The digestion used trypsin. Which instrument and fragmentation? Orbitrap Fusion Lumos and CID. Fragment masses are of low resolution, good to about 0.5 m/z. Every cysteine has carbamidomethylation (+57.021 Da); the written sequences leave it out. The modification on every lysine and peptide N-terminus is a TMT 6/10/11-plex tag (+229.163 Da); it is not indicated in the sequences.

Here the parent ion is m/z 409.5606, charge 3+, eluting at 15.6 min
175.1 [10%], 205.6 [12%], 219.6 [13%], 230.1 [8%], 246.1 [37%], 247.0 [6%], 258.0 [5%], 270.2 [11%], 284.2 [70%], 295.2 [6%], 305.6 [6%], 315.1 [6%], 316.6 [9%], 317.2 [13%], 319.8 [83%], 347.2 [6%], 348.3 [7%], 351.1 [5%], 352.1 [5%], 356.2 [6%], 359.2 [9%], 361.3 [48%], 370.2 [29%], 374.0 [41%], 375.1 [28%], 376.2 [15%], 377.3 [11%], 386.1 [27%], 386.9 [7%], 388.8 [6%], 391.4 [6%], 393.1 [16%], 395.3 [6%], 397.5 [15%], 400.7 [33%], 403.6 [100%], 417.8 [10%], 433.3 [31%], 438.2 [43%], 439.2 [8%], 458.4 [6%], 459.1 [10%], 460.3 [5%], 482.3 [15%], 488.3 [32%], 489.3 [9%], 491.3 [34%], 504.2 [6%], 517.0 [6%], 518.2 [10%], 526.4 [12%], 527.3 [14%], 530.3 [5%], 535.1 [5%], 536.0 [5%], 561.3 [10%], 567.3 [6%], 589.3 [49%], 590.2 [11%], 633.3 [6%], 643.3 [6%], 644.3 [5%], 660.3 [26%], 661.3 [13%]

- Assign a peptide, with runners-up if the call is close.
  AHEATLEAR
Chance of being right: 0.99

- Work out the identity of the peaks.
  175.1 y1, 219.6 b2^2, 246.1 y2, 284.2 b3^2, 295.2 y5^2, 319.8 b4^2, 361.3 b5-18^2, 370.2 b5^2, 375.1 y3, 395.3 y7^2, 403.6 prec-18^3, 417.8 b6-18^2, 438.2 b2, 439.2 b2 M+1, 482.3 b7-18^2, 488.3 y4, 489.3 y4 M+1, 491.3 b7^2, 567.3 b3, 589.3 y5, 590.2 y5 M+1, 643.3 y6-17, 660.3 y6, 661.3 y6 M+1